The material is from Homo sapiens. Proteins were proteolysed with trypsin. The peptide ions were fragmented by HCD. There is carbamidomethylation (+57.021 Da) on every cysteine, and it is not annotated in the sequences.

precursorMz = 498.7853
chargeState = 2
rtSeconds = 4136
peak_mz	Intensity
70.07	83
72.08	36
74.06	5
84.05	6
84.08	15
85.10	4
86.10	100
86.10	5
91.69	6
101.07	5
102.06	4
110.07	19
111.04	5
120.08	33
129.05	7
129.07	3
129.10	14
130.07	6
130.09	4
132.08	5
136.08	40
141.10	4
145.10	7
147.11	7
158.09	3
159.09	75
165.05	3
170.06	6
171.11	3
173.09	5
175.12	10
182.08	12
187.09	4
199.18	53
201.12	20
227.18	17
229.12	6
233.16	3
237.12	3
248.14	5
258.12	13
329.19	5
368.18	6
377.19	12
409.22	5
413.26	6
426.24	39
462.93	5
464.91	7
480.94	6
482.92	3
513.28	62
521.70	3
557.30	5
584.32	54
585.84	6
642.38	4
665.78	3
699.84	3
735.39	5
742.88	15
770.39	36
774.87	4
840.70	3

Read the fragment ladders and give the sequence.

The precursor at m/z 498.7853 with charge 2+ has a neutral mass of 995.556 Da.

Here is the y series, read from the C-terminus and starting from water plus a proton (19.018):
y1 175.12: +156.10 = R
y3 329.19: +154.07 = maybe G + P; order not shown
y4 426.24: +97.05 = P
y5 513.28: +87.04 = S
y6 584.32: +71.04 = A
y7 770.39: +186.07 = W
MH+ exceeds the last y ion by 226.17, corresponding to a gap consistent with L/I + L/I

From the N-terminus, the b series, with one proton (1.007) as its origin:
b2 227.18: +226.17 = a gap consistent with L/I + L/I
b3 413.26: +186.08 = W

Partial sequence: [226.17 Da]WASP[154.07 Da]R.

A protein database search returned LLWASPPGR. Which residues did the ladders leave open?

226.17 = LL (calculated 226.168)
154.07 = PG (calculated 154.074)
Whole peptide: calculated 995.555 Da, measured 995.556.

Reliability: near certain, 99%
Peak labels: 86.10 L/I immonium, 70.07 P immonium, 159.09 W immonium, 513.28 y5, 584.32 y6, 199.18 a2, 426.24 y4, 770.39 y7, 227.18 b2, 258.12 int. WA, 377.19 y7-NH3++, 175.12 y1, 413.26 b3, 248.14 y5-H2O++, 409.22 y4-NH3, 329.19 y3, 158.09 y1-NH3